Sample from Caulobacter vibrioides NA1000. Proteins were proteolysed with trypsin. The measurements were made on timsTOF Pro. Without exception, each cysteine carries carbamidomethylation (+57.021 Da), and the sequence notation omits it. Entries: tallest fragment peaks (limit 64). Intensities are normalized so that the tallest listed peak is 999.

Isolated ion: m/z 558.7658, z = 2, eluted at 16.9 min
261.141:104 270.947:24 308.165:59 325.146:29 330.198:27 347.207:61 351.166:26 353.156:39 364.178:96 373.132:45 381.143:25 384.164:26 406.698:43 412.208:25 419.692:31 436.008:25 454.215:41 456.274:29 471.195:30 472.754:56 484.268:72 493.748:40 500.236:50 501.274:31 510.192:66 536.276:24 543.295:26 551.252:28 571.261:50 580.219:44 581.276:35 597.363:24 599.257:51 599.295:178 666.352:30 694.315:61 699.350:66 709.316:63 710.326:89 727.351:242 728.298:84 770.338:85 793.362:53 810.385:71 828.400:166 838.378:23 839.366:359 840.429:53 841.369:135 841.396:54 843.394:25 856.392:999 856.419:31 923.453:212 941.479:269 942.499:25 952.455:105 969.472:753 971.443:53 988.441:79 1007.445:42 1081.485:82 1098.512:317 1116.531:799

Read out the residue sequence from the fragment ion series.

Neutral mass 1115.517 Da (precursor m/z 558.7658, 2+).

The y-ion series, read from the C-terminus, with a start of 19.018 (water plus a proton):
y2 261.141: +242.123 = a gap, perhaps E + L/I, or K + N
y 770.338: +509.197 = an unresolved gap
y 841.369: +71.031 = A
y 988.441: +147.072 = F
How far from the last y ion to MH+? 128.08 = K

Here is the b series, read from the N-terminus and starting from a proton (1.007):
b 347.207: +346.200 = an unresolved gap
b 484.268: +137.061 = H
b 599.295: +115.027 = D
b 727.351: +128.056 = Q
b 856.392: +129.041 = E
b 969.472: +113.080 = L/I
Taking water and the last b ion from MH+ leaves 129.04 = E

The sequence assigned to this spectrum is KFAHDQELE, and its computed mass is 1115.525 Da. Caveat: nothing in these steps tells L from I.

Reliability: 0.99
Labelled peaks: y2 at 261.141, b3 at 347.207, b6^2 at 364.178, int(DQE) at 373.132, b7-H2O^2 at 419.692, a4 at 456.274, int(FAHD) at 471.195, b4 at 484.268, y4-H2O at 500.236, int(HDQE) at 510.192, b5-H2O at 581.276, b5 at 599.295, b6-NH3 at 710.326, b6 at 727.351, y6 at 770.338, a7 at 828.400, b7-H2O at 838.378, b7-NH3 at 839.366, y7 at 841.369, b7 at 856.392, a8 at 941.479, b8-NH3 at 952.455, b8 at 969.472, y8 at 988.441, parent at 1116.531